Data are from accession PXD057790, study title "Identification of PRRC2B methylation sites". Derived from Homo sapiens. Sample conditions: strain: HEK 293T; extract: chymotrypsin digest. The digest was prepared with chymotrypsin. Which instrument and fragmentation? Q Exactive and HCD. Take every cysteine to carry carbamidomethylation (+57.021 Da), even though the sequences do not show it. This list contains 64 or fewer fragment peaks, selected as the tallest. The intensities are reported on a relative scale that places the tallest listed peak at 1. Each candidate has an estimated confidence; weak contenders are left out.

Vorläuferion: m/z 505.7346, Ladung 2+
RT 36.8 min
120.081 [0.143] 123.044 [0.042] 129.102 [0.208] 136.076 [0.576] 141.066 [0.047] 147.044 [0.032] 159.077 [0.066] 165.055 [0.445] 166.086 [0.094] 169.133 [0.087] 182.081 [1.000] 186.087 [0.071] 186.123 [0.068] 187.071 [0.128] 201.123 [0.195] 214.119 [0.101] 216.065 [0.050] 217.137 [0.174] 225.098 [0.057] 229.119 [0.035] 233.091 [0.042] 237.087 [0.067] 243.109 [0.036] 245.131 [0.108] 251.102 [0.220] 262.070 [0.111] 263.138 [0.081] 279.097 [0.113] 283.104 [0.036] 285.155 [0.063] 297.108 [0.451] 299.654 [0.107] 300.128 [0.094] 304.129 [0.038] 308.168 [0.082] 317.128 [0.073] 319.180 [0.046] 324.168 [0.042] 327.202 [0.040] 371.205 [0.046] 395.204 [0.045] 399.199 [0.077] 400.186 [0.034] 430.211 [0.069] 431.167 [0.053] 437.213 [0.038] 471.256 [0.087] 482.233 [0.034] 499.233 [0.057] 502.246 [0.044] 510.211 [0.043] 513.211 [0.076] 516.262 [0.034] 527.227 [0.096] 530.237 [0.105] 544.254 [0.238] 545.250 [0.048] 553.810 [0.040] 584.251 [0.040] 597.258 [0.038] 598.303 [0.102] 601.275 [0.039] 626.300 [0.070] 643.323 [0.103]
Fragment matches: 182.081 = y1, 297.108 = y2, 245.131 = b2, 430.211 = b4, 544.254 = b5, 643.323 = b6, 279.097 = y2-H2O, 527.227 = b5-NH3, 626.300 = b6-NH3, 217.137 = a2, 516.262 = a5, 159.077 = internal AD-CO, 186.087 = internal GQ, 186.123 = internal NV-CO, 187.071 = internal AD, 214.119 = internal NV, 243.109 = internal QN, 285.155 = internal NVA, 300.128 = internal GQN, 317.128 = internal MGQ, 399.199 = internal GQNV, 136.076 = imm Y
Proposed peptides:
* IMGQNVADY | 0.99
Formula: C43H67N11O15S
Mass error: +0.8 ppm
Intensity explained: 53%
Backbone bonds with an ion: 6 of 8
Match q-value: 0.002
Source protein: Large ribosomal subunit protein uL18 (RPL5, P46777)